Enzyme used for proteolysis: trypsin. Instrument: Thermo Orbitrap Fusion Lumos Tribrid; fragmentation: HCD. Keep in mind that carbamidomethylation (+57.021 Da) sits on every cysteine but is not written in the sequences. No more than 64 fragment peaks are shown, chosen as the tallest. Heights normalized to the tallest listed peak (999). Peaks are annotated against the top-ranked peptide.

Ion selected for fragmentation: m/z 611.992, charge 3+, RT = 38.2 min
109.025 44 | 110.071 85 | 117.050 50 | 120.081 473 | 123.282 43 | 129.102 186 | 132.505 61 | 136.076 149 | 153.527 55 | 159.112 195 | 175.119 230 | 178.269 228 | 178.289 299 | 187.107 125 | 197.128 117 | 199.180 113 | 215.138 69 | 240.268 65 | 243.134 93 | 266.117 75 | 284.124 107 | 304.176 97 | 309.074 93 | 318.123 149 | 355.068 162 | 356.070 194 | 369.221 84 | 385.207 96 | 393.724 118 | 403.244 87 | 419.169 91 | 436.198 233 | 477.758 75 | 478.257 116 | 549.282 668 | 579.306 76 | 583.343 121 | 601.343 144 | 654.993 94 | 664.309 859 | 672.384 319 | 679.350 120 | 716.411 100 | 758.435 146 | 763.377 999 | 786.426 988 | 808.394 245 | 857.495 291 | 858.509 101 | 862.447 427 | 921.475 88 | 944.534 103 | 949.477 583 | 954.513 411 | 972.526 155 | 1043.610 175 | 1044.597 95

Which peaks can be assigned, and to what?
Imm-F 120.081, int(VS-CO) 159.112, y1 175.119, int(VS) 187.107, int(VP) 197.128, int(LT) 215.138, b2 304.176, y2-NH3 318.123, b7-NH3^2+ 385.207, b3 403.244, y3-NH3 419.169, y3 436.198, b9-H2O^2+ 477.758, b9-NH3^2+ 478.257, y4 549.282, b5 601.343, y5 664.309, b6 672.384, a7 758.435, y6 763.377, b7 786.426, y7 862.447, a9 944.534, y8 949.477, b9-H2O 954.513, b9 972.526

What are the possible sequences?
{"FRVPTANVSVVDLTCR": "near certain, 99%"}

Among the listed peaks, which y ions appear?
y1, y3, y4, y5, y6, y7 and y8.